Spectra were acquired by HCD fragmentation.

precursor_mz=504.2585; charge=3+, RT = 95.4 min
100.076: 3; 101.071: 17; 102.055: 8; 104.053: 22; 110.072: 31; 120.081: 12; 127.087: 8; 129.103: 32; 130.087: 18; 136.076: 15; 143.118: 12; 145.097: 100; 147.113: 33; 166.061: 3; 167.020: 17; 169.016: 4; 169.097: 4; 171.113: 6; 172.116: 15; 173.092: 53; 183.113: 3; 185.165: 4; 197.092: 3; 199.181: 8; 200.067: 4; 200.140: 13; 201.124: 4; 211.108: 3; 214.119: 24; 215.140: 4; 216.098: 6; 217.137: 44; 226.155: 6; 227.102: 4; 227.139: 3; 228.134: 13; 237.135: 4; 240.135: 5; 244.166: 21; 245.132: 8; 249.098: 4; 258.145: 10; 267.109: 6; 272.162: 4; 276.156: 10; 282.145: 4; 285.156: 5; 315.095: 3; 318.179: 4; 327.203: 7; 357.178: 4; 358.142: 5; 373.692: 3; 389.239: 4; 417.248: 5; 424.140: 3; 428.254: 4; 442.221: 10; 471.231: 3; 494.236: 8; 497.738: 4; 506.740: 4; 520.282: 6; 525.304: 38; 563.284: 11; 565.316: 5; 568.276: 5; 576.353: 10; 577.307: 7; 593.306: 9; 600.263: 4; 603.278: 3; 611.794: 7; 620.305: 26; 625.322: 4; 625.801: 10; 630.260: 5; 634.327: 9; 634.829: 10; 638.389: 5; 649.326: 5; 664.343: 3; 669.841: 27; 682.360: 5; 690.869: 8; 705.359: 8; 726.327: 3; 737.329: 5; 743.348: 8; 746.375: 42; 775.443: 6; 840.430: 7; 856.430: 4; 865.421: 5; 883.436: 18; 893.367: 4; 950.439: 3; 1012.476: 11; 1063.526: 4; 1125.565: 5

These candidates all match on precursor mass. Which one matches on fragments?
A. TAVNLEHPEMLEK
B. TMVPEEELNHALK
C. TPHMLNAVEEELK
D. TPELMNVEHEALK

Chosen: A (TAVNLEHPEMLEK).

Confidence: confident, 99%
Peak identities: 145.097 a2, 173.092 b2, 217.137 internal ML-CO, 746.375 y6, 147.113 y1, 129.103 y1-H2O, 110.072 Imm-H, 669.841 y11^2, 620.305 y10^2, 214.119 internal VN, 104.053 Imm-M, 244.166 a3, 130.087 y1-NH3, 883.436 y7, 200.140 internal NL-CO, 228.134 internal NL, 143.118 internal AV-CO, 563.284 y9^2, 1012.476 y8, 276.156 y2, 442.221 y7^2, 258.145 y2-H2O, 705.359 y12^2, 245.132 internal ML, 102.055 Imm-E, 494.236 internal NLEH, 611.794 y10-NH3^2, 327.203 internal VNL, 267.109 internal EH, 520.282 y4, 171.113 internal AV, 1125.565 y9, 285.156 internal AVN, 865.421 y7-H2O, 649.326 y5, 358.142 internal PEM, 357.178 internal NLE, 389.239 y3, 506.740 y8^2, 497.738 y8-H2O^2, 227.102 internal PE, 249.098 internal EH-H2O, 272.162 b3, 471.231 internal PEML, 373.692 y6^2